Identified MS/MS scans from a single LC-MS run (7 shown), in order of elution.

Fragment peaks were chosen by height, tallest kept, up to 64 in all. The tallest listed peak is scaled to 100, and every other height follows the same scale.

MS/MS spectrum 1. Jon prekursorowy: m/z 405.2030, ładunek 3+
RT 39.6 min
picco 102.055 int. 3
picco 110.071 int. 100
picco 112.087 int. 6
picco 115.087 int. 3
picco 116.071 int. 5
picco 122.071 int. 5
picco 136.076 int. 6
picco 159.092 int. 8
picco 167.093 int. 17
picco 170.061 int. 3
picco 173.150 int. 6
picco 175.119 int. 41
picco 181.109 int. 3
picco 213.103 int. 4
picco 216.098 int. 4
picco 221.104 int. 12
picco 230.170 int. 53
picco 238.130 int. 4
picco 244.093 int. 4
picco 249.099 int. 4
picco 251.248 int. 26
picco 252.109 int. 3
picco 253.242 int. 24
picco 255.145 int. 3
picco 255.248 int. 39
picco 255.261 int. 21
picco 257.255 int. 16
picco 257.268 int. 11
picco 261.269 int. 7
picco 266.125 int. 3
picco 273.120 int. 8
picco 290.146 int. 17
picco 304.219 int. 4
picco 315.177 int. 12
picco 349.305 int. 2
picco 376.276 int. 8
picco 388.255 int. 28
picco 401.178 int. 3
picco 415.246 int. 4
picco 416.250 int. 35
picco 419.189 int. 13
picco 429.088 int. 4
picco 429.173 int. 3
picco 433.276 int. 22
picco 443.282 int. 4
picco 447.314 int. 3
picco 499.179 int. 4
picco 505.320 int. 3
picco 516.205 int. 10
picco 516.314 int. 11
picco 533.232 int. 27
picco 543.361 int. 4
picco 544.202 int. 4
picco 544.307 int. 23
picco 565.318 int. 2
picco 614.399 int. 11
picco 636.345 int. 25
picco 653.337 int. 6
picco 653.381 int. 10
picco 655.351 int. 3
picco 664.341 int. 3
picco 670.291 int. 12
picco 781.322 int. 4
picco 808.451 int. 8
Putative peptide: [TMT6plex]-WQHNEDR, 0.99
Error: +2.7 ppm
Species: Cyprinodon variegatus
Measured neutral mass: 1212.587 Da
Marked peaks: [(175.119, "y1"), (290.146, "y2"), (419.189, "y3"), (533.232, "y4"), (670.291, "y5"), (416.250, "b1"), (544.307, "b2"), (273.120, "y2-NH3"), (401.178, "y3-H2O"), (516.205, "y4-NH3"), (781.322, "y6-NH3"), (664.341, "b3-NH3"), (388.255, "a1"), (516.314, "a2"), (216.098, "int(NE-CO)"), (238.130, "int(QH-CO)"), (244.093, "int(NE)"), (252.109, "int(HN)"), (266.125, "int(QH)"), (102.055, "imm E"), (110.071, "imm H"), (112.087, "imm R-NH3"), (159.092, "imm W"), (230.170, "cleaved tag")]

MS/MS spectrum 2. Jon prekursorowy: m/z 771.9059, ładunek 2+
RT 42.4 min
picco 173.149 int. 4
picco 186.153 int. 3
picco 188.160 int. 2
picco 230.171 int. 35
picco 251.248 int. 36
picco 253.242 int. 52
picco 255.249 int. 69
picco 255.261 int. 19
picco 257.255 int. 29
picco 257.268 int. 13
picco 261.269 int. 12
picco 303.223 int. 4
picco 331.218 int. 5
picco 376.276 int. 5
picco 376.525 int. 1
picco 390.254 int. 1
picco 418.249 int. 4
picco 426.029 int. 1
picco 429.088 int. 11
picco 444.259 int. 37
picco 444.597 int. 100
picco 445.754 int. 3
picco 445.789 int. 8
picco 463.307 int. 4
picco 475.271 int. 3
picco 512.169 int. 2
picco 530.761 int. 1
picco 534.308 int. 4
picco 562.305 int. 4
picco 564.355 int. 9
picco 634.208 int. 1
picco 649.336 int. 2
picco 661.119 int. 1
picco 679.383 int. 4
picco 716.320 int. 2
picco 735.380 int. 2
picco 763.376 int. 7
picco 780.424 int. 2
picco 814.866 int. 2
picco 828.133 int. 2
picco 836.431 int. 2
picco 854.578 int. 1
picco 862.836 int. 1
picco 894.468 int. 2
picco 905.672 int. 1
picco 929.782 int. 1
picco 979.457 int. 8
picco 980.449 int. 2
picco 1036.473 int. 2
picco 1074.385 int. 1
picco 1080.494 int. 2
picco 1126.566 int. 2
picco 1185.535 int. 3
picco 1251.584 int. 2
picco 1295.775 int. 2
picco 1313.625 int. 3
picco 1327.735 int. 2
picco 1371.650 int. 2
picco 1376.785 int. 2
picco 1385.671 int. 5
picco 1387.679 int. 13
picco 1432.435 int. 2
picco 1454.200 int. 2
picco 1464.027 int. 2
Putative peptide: [TMT6plex]-TSGSSNTDTSK[TMT6plex], 0.90
Error: +2.2 ppm
Species: Cyprinodon variegatus
Measured neutral mass: 1541.797 Da
Marked peaks: [(376.276, "y1"), (463.307, "y2"), (564.355, "y3"), (679.383, "y4"), (780.424, "y5"), (894.468, "y6"), (331.218, "b1"), (418.249, "b2"), (475.271, "b3"), (562.305, "b4"), (649.336, "b5"), (763.376, "b6"), (979.457, "b8"), (1080.494, "b9"), (303.223, "a1"), (390.254, "a2"), (534.308, "a4"), (735.380, "a6"), (230.171, "cleaved tag")]

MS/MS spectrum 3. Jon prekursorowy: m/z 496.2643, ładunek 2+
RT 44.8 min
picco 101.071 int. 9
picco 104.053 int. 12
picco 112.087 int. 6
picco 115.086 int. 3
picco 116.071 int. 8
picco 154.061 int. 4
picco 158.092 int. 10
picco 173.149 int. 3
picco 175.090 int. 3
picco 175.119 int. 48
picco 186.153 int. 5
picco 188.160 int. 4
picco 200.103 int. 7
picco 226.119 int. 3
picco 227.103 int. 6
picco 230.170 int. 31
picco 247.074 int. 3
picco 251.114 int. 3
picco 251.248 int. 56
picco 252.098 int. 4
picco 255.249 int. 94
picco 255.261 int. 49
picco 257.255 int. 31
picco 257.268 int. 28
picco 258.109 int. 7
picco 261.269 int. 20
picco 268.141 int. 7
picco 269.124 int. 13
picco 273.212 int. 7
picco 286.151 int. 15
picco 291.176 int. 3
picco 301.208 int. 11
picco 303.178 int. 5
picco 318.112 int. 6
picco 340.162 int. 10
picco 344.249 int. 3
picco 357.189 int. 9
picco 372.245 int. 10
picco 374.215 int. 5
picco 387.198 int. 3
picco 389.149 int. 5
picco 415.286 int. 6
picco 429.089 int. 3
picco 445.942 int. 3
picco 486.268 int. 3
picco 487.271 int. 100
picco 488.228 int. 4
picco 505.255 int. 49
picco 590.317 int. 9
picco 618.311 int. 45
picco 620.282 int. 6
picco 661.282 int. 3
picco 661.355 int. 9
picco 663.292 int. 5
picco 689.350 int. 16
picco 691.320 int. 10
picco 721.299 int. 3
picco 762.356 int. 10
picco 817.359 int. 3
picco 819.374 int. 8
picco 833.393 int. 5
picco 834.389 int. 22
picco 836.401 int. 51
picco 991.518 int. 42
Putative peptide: [TMT6plex]-AADMAQR, 0.99
Error: +2.1 ppm
Measured neutral mass: 990.514 Da
Marked peaks: [(175.119, "y1"), (303.178, "y2"), (374.215, "y3"), (505.255, "y4"), (620.282, "y5"), (691.320, "y6"), (301.208, "b1"), (372.245, "b2"), (487.271, "b3"), (618.311, "b4"), (689.350, "b5"), (158.092, "y1-NH3"), (286.151, "y2-NH3"), (357.189, "y3-NH3"), (488.228, "y4-NH3"), (273.212, "a1"), (344.249, "a2"), (590.317, "a4"), (661.355, "a5"), (991.518, "parent"), (318.112, "int(ADM)"), (389.149, "int(ADMA)"), (101.071, "imm Q"), (104.053, "imm M"), (112.087, "imm R-NH3"), (230.170, "cleaved tag")]

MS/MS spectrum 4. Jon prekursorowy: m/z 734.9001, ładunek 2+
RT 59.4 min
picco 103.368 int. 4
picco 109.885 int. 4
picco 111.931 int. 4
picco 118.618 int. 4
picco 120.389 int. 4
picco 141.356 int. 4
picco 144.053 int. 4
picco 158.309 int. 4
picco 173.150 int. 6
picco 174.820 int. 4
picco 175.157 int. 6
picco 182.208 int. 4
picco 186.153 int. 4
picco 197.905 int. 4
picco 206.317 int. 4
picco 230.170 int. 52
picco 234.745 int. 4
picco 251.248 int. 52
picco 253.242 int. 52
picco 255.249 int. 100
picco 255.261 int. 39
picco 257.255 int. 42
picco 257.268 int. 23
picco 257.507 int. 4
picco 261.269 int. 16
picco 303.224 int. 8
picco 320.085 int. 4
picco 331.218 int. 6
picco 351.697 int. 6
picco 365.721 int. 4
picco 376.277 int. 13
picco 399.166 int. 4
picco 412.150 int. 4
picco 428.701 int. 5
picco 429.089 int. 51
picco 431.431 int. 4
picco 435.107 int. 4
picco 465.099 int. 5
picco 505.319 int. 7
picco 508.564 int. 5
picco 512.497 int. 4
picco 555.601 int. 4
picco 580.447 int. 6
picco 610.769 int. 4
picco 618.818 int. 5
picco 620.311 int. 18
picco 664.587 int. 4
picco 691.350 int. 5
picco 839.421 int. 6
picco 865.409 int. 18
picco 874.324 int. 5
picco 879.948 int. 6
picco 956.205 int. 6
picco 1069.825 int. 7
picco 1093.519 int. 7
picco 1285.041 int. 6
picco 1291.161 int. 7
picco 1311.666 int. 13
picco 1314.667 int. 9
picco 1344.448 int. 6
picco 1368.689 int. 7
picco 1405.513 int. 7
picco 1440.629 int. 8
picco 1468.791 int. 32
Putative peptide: [TMT6plex]-TSSDASSVEK[TMT6plex], 0.90
Error: +2.3 ppm
Species: Cyprinodon variegatus
Measured neutral mass: 1467.786 Da
Marked peaks: [(376.277, "y1"), (505.319, "y2"), (331.218, "b1"), (620.311, "b4"), (691.350, "b5"), (865.409, "b7"), (1093.519, "b9"), (303.224, "a1"), (1468.791, "parent"), (230.170, "cleaved tag")]

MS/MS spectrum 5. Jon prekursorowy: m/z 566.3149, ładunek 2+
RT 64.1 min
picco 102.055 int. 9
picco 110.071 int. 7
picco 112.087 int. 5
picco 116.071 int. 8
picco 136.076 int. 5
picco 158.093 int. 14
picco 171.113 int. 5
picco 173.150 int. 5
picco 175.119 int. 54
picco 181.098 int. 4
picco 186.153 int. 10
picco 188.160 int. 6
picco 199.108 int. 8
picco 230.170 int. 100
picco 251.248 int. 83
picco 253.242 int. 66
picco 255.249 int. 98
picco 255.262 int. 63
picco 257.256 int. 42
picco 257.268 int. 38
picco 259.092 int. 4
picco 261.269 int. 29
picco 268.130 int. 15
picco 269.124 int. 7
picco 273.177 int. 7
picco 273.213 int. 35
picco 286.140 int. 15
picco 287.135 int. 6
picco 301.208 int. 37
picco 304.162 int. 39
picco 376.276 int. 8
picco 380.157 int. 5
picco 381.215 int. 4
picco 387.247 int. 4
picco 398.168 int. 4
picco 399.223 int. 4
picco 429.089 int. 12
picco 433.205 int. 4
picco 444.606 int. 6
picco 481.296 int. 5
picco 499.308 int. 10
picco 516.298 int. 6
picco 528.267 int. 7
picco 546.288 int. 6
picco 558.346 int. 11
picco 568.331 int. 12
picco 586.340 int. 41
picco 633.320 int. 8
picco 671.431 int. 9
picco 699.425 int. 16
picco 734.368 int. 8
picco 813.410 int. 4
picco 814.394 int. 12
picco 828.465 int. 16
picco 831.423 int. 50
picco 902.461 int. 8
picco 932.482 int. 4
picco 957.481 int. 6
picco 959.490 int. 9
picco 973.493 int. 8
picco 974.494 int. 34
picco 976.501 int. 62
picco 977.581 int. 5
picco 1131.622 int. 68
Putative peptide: [TMT6plex]-APTSLEER, 0.99
Error: +1.6 ppm
Species: Cyprinodon variegatus
Measured neutral mass: 1130.615 Da
Marked peaks: [(175.119, "y1"), (304.162, "y2"), (433.205, "y3"), (546.288, "y4"), (633.320, "y5"), (734.368, "y6"), (831.423, "y7"), (301.208, "b1"), (499.308, "b3"), (586.340, "b4"), (699.425, "b5"), (828.465, "b6"), (158.093, "y1-NH3"), (287.135, "y2-NH3"), (813.410, "y7-H2O"), (814.394, "y7-NH3"), (481.296, "b3-H2O"), (568.331, "b4-H2O"), (273.213, "a1"), (558.346, "a4"), (671.431, "a5"), (1131.622, "parent"), (268.130, "int(PTS-H2O)"), (286.140, "int(PTS)"), (399.223, "int(PTSL)"), (528.267, "int(PTSLE)"), (102.055, "imm E"), (112.087, "imm R-NH3"), (230.170, "cleaved tag")]

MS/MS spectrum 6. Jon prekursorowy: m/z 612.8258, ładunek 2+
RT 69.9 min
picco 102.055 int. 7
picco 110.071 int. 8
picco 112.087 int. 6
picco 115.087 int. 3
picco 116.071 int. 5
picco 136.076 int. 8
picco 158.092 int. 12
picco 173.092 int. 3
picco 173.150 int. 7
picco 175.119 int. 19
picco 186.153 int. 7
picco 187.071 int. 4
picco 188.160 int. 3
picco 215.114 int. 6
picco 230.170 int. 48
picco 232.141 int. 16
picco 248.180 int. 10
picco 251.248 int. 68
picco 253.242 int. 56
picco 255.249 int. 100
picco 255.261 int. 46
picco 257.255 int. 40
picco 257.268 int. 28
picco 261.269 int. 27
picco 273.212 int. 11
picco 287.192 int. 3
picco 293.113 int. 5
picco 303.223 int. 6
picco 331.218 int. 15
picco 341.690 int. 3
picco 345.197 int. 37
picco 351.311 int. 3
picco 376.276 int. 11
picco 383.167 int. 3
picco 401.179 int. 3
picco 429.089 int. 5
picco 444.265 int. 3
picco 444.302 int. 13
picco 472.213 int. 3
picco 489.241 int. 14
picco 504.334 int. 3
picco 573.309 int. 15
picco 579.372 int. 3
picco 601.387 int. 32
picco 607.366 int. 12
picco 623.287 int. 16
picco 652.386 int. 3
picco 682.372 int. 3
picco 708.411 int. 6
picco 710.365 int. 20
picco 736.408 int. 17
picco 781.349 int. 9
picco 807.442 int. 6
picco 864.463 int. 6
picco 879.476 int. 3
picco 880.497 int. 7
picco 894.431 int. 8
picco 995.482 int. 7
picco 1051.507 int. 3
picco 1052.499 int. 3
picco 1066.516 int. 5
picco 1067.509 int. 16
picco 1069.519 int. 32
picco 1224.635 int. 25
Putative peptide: [TMT6plex]-TLYEAGEGR, 0.99
Error: +1.7 ppm
Species: Cyprinodon variegatus
Measured neutral mass: 1223.637 Da
Marked peaks: [(175.119, "y1"), (232.141, "y2"), (489.241, "y5"), (781.349, "y7"), (894.431, "y8"), (331.218, "b1"), (444.302, "b2"), (607.366, "b3"), (736.408, "b4"), (807.442, "b5"), (864.463, "b6"), (158.092, "y1-NH3"), (215.114, "y2-NH3"), (401.179, "y4-NH3"), (472.213, "y5-NH3"), (303.223, "a1"), (579.372, "a3"), (708.411, "a4"), (1224.635, "parent"), (102.055, "imm E"), (112.087, "imm R-NH3"), (136.076, "imm Y"), (230.170, "cleaved tag")]

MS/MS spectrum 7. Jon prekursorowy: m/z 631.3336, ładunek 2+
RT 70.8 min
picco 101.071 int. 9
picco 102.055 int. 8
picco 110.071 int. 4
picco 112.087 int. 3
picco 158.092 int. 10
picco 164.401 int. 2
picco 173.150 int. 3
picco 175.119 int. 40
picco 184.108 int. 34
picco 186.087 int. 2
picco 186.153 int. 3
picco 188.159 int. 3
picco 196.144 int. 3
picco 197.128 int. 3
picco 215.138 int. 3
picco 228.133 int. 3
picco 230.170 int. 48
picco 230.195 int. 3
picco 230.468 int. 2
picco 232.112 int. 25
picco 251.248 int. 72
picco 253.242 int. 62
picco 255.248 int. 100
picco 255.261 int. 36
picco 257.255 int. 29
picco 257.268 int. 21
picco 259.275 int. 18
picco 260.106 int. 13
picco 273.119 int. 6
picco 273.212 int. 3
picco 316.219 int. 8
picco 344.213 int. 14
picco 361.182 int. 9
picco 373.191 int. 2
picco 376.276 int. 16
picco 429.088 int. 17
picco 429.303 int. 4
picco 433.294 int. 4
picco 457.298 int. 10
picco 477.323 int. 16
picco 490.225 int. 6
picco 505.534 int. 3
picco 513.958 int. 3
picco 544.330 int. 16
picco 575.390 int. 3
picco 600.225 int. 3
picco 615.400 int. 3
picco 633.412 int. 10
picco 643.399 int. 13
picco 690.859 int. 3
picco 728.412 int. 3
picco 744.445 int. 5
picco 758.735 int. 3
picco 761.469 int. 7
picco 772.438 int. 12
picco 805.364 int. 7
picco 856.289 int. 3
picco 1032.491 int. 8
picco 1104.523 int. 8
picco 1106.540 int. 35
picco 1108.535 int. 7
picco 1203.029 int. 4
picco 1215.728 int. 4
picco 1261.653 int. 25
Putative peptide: [TMT6plex]-NLSVEEADR, 0.99
Error: +1.1 ppm
Species: Cyprinodon variegatus
Measured neutral mass: 1260.653 Da
Marked peaks: [(175.119, "y1"), (361.182, "y3"), (490.225, "y4"), (805.364, "y7"), (344.213, "b1"), (457.298, "b2"), (544.330, "b3"), (643.399, "b4"), (772.438, "b5"), (158.092, "y1-NH3"), (273.119, "y2-NH3"), (316.219, "a1"), (429.303, "a2"), (615.400, "a4"), (744.445, "a5"), (1261.653, "parent"), (102.055, "imm E"), (112.087, "imm R-NH3"), (230.170, "cleaved tag")]

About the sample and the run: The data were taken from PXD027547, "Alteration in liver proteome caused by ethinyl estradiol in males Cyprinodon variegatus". Source organism: Cyprinodon variegatus. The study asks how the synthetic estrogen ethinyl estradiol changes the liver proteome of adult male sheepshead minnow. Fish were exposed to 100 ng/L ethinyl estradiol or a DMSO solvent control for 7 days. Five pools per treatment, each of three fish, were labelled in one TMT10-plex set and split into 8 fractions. Conditions of this sample: run type: fraction series; material: liver; sex: male; TMT mix: 5 ethinyl estradiol 100 ng/L pools and 5 solvent control (DMSO) pools; time: 7 days exposure. Proteins were subjected to digestion with trypsin. Measured on LTQ Orbitrap Elite.